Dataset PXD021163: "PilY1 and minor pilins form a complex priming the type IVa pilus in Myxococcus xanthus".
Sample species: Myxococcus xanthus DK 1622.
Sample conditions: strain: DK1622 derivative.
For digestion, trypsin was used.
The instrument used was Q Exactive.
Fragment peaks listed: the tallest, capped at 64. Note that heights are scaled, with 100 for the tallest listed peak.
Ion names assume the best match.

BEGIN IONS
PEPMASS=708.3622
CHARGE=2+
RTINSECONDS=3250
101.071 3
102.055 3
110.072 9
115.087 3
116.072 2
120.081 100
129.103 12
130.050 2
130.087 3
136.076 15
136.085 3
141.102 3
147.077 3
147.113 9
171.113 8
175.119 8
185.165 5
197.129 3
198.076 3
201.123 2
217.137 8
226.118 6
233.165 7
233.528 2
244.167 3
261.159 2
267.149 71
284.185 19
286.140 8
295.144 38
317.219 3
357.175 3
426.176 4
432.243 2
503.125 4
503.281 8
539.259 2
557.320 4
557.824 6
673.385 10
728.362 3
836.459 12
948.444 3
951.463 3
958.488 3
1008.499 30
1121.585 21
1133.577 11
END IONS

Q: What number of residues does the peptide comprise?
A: A total of 13 residues.

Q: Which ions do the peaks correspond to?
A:
120.081 → imm(F)
129.103 → y1-H2O
130.087 → y1-NH3
136.076 → imm(Y)
147.113 → y1
171.113 → internal-IG
233.165 → internal-FI-CO
261.159 → internal-FI
267.149 → a2
286.140 → internal-IGD
295.144 → b2
317.219 → y3
357.175 → internal-GLAD
432.243 → y4
503.281 → y5
673.385 → y7
836.459 → y8
1008.499 → y10
1121.585 → y11

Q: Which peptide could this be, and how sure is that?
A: FFIGDYGLADAVK
Certainty: high

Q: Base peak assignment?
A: m/z 120.081 corresponds to imm(F), i.e. the immonium ion of phenylalanine.

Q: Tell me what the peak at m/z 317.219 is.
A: m/z 317.219 is labelled y3, which refers to the last 3 residues (AVK), charge 1+.

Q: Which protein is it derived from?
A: Mechanosensitive ion channel/cyclic nucleotide-binding domain protein (MXAN_2799, Q1D8K7), residues 306 to 318.

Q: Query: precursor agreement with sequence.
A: Theory gives m/z 708.3639; the error is then -2.4 ppm.